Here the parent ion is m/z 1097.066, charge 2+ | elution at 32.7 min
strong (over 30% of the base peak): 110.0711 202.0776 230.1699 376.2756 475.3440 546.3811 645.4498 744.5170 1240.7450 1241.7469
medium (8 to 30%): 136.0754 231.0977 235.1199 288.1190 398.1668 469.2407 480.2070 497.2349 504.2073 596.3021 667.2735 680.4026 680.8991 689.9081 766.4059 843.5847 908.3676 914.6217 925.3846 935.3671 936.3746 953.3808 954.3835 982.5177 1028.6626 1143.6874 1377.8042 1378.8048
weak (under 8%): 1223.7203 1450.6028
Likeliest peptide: TEGYSFMHPDNAVVVAVK[+229.1629] (0.99)
Theoretical neutral mass: 2192.1139 Da; Intensity explained: 81%; Measured neutral mass: 2192.117 Da; Stretches of unproven order: T1-E2, Y4-M7
What each peak is: 110.0711 H immonium; 136.0754 Y immonium; 230.1699 cleaved tag; 231.0977 b2+; 235.1199 int HP; 288.1190 b3+; 376.2756 y1+; 398.1668 int PDNA; 475.3440 y2+; 497.2349 int PDNAV; 546.3811 y3+; 596.3021 int PDNAVV; 645.4498 y4+; 667.2735 b6-H2O+; 680.4026 y11-H2O++; 680.8991 y11-NH3++; 744.5170 y5+; 843.5847 y6+; 914.6217 y7+; 925.3846 a8+; 935.3671 b8-H2O+; 953.3808 b8+; 1028.6626 y8+; 1143.6874 y9+; 1223.7203 y10-NH3+; 1240.7450 y10+; 1241.7469 y10+ 13C; 1377.8042 y11+; 1378.8048 y11+ 13C

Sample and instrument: The specimen is from Chryseobacterium sp. P567. Proteolytic enzyme: trypsin. Instrument = Orbitrap Exploris 480; fragmentation = HCD.